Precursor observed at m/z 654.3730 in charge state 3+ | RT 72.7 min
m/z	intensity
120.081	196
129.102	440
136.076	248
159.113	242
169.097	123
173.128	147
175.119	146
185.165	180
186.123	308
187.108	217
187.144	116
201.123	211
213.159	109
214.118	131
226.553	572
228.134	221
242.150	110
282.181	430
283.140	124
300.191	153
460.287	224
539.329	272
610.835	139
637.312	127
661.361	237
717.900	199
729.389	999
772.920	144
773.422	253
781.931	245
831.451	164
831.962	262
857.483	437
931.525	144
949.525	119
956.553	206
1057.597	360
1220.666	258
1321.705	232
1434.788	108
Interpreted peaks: y1 +R (175.119); y4 +TLA (460.287); y7 +PGD (729.389); y8 +K (857.483); y9 +V (956.553); y10 +T (1057.597); y11 +Y (1220.666); y11++ (610.835); y12 +T (1321.705); y12++ (661.361); y13 +L (1434.788); y13++ (717.900); y14++ +Q (781.931); y17++ +SLV (931.525); b2 +VS (187.108); b3 +L (300.191); y14-H2O++ (772.920); y14-NH3++ (773.422); b2-H2O (169.097); b3-H2O (282.181); a2 (159.113); internal SL-CO (173.128); internal LV-CO (185.165); internal SL (201.123); internal LV (213.159); internal VQ (228.134); internal QL (242.150); imm. Y (136.076)
Likeliest peptide: VSLVQLTYTVKPGDTLAR
P(correct): 99%
Modified residues: none
Monoisotopic mass: 1960.0993 Da
Mass error: -1.1 ppm
Explained intensity: 70%
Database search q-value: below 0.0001
Protein: 5'-nucleotidase/2',3'-cyclic phosphodiesterase-like hydrolase (Ferpe_1001, H9UC67)
Position in protein: 522-539
Neutral mass: 1960.097 Da

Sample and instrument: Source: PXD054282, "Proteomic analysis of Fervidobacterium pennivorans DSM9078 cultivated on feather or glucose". The sample under study is from Fervidobacterium pennivorans DSM 9078. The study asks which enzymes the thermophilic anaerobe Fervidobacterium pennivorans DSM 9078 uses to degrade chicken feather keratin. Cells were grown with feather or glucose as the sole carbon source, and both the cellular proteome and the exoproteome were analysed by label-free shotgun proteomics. Sample conditions: strain: DSM 9078; genome: CP003260. The sample was digested using trypsin. Mass spectrometer: Orbitrap Exploris 480.